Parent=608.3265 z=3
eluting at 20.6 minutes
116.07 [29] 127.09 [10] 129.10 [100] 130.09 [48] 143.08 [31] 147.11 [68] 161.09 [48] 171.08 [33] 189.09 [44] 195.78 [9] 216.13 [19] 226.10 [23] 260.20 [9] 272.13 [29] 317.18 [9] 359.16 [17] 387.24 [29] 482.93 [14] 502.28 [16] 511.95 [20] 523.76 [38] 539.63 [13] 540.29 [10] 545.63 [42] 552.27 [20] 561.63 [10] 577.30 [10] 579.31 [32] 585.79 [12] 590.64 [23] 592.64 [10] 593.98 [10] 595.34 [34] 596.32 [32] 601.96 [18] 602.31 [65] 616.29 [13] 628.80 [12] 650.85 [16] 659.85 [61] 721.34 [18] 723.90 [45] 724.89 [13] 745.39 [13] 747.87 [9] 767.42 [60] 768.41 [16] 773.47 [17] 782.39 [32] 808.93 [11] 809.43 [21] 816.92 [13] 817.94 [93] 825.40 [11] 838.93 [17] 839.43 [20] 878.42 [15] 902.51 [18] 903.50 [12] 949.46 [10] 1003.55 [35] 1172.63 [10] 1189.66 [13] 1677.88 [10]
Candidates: {"STTSKESVTEGQRATLK": 0.99}
Formula: C74H131N23O30 | Theoretical neutral mass: 1821.9432 Da | Bond coverage: 12 of 16 | Protein: Titin (TTN, A0ABM5EUM0) | Species: Pogona vitticeps | Residues whose order the peaks leave open: G11-T15
Interpreted peaks: 147.11 y1, 260.20 y2, 773.47 y7, 387.24 y7++, 902.51 y8, 1003.55 y9, 502.28 y9++, 1189.66 y11, 595.34 y11++, 659.85 y12++, 723.90 y13++, 767.42 y14++, 511.95 y14+++, 817.94 y15++, 545.63 y15+++, 579.31 y16+++, 189.09 b2, 721.34 b7, 782.39 b15++, 838.93 b16++, 129.10 y1-H2O, 130.09 y1-NH3, 1172.63 y11-NH3, 650.85 y12-H2O++, 808.93 y15-H2O++, 809.43 y15-NH3++, 171.08 b2-H2O, 272.13 b3-H2O, 359.16 b4-H2O, 616.29 b6-H2O, 161.09 a2, 602.31 p-H2O+++, 216.13 int(SK), 317.18 int(TSK), 839.43 b16++ 13C

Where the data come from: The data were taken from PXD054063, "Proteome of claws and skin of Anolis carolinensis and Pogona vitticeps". Species listed for the study: Anolis carolinensis and Pogona vitticeps. The study tests whether genes linked to claws (hair keratin homologs and epidermal differentiation complex genes EDYM1 and EDCCs) are expressed as proteins in lizard claws. Claws or claw-bearing toes and skin of the green anole and bearded dragon were compared by shotgun proteomics. Experimental condition: material: back skin. Proteins were digested with trypsin. The instrument in this experiment was Orbitrap Exploris 480; ions were fragmented by HCD.